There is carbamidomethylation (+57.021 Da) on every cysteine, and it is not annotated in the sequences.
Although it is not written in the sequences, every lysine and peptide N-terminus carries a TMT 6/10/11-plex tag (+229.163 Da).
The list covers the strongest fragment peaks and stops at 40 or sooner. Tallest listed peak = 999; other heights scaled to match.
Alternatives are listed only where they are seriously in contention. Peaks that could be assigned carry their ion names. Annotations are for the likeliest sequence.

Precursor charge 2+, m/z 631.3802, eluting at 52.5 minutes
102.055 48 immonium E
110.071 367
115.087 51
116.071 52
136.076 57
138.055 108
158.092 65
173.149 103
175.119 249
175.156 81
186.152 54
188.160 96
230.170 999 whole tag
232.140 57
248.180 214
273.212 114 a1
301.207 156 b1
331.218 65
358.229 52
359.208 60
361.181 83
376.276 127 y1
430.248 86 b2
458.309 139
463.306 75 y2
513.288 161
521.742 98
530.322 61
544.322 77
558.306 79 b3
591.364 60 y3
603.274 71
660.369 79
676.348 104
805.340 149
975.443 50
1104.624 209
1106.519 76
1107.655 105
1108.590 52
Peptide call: AEQLQSK [75%]; or something unlisted [25%]

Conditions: Sample origin: Equus caballus. Conditions of this sample: material: saliva; mixed conditions: acute abdominal disease and healthy horses with pooled internal standard. The protease used was trypsin. Acquired on Q Exactive Plus.